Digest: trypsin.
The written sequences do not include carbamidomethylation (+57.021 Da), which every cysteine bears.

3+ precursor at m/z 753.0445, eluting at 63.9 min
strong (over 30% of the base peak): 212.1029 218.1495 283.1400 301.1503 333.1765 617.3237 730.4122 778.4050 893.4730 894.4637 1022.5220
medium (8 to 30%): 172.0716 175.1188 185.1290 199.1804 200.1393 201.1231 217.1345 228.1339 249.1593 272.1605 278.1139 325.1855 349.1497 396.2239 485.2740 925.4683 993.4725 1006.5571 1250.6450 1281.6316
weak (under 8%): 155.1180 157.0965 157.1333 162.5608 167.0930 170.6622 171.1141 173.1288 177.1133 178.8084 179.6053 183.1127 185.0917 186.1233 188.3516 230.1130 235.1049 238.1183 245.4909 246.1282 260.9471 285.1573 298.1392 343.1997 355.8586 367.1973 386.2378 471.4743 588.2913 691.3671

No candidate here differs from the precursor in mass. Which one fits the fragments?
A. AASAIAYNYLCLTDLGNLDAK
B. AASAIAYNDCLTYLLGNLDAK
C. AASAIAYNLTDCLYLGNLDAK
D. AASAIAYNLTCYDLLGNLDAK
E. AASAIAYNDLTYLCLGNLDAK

(C)
b and y ions with a match: 8 for A, 9 for B, 11 for C, 9 for D and 8 for E.

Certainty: 99%
Fragment ions: y(2) +AK at 218.1495 | y(3) +D at 333.1765 | y(3)^2 at 167.0930 | y(6) +GNL at 617.3237 | y(7) +L at 730.4122 | y(8) +Y at 893.4730 | y(9) +L at 1006.5571 | y(11) +DC at 1281.6316 | b(3) +AAS at 230.1130 | b(4) +A at 301.1503 | b(6) +IA at 485.2740 | y(2)-H2O at 200.1393 | y(2)-NH3 at 201.1231 | b(3)-H2O at 212.1029 | b(4)-H2O at 283.1400 | b(5)-H2O at 396.2239 | int AI-CO at 157.1333 | int LG at 171.1141 | int GN at 172.0716 | int AI at 185.1290 | int NL at 228.1339 | int SAI at 272.1605 | int YN at 278.1139 | int LGN at 285.1573 | int ASAI at 343.1997 | int AYN at 349.1497